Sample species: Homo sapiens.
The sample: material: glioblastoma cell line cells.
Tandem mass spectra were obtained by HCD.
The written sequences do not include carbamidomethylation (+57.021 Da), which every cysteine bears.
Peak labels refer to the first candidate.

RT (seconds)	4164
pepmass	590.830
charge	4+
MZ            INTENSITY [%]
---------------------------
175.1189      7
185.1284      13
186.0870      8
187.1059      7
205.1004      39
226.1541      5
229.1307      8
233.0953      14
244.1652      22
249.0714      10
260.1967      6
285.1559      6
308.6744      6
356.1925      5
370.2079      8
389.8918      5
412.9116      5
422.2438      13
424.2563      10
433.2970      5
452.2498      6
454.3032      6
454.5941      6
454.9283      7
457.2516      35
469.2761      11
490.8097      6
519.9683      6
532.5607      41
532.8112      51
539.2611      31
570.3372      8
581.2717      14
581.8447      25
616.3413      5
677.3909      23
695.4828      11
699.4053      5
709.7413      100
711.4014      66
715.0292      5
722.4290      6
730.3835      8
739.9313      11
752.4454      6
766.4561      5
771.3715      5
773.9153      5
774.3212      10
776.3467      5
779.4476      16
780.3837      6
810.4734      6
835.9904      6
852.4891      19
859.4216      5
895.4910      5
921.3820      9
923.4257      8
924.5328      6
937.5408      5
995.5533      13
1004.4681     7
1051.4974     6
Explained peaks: 175.1189 y1, 457.2516 y4, 229.1307 y4^2+, 570.3372 y5, 766.4561 y7, 739.9313 y14^2+, 852.4891 y16^2+, 677.3909 y19^3+, 709.7413 y20^3+, 532.5607 y20^4+, 233.0953 b2, 895.4910 b17^2+, 205.1004 a2, 424.2563 PPTK internal, 532.8112 y20^4+ M+1
Potential peptides:
1. TMPPTKPQPPARPPPPVLPANR selected as M+1: probable
Chemical formula: C107H175N31O27S
Monoisotopic mass: 2358.2994 Da
Share of listed intensity explained: 44%
Backbone bonds with an ion: 8 of 21
Observed mass: 2359.291 Da (M+1 peak)
Stretches of unproven order: T1-M2, P4-K6, P7-Q8, P9-P15, P16-V17, P19-N21